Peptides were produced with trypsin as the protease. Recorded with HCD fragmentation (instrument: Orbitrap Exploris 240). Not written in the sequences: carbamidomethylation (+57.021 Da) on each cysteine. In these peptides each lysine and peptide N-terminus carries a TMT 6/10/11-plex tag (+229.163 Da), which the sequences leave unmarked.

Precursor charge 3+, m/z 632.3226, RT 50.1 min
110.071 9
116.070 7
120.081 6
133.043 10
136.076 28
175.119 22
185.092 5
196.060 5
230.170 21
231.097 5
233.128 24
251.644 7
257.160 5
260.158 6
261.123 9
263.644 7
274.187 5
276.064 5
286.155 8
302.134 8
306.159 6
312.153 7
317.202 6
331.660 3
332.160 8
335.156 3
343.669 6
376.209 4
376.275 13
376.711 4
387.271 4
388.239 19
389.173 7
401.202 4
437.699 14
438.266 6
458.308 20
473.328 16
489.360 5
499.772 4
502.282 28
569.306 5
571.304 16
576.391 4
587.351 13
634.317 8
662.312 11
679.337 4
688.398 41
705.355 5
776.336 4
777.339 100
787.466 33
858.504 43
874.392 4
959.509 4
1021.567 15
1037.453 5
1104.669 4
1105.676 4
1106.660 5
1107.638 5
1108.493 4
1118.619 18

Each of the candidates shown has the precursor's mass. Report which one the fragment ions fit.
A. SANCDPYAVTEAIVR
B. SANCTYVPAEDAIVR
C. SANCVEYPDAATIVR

A.

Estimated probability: 99%
Peaks accounted for: b5 at 777.34; y8 at 858.50; y6 at 688.40; y7 at 787.47; imm. Y at 136.08; b3 at 502.28; int PY-CO at 233.13; y1 at 175.12; tag ion at 230.17; y4 at 458.31; b2 at 388.24; y10 at 1118.62; y9 at 1021.57; y5 at 587.35; b4 at 662.31; imm. C(cam) at 133.04; int PY at 261.12; int PYA at 332.16; a4 at 634.32; int TEA at 302.13; b1 at 317.20; b7 at 1037.45; y2-NH3 at 257.16; y2 at 274.19; int CD at 276.06; int TE at 231.10; int AVTE at 401.20; b8 at 1108.49; y3 at 387.27; b6 at 874.39